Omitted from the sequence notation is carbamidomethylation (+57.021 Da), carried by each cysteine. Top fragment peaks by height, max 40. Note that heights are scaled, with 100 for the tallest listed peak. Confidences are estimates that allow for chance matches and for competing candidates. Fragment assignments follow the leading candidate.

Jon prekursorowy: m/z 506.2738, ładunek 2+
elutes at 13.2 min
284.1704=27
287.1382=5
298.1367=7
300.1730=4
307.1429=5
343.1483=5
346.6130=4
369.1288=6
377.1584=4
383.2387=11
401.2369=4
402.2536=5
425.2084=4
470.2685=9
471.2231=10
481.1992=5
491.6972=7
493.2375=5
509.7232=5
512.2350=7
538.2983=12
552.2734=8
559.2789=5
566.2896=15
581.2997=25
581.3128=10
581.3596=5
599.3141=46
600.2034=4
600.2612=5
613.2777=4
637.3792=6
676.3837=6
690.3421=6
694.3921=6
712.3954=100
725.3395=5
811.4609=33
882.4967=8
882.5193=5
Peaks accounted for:
ion	m/z
y2 +HK	284.1704
y3 +V	383.2387
y4 +S	470.2685
y5 +E	599.3141
y6 +L	712.3954
y7 +V	811.4609
y8 +A	882.4967
y5-H2O	581.2997
y6-H2O	694.3921
Assignment: EAVLESVHK [almost certain, 99%]
Modifications: none; Explained intensity: 58%; Bonds covered: 7 of 8; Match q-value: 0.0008; Order not shown by the fragments: H8-K9

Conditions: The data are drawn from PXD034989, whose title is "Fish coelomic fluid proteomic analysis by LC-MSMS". The proteins were cleaved with trypsin. Which instrument? timsTOF Pro.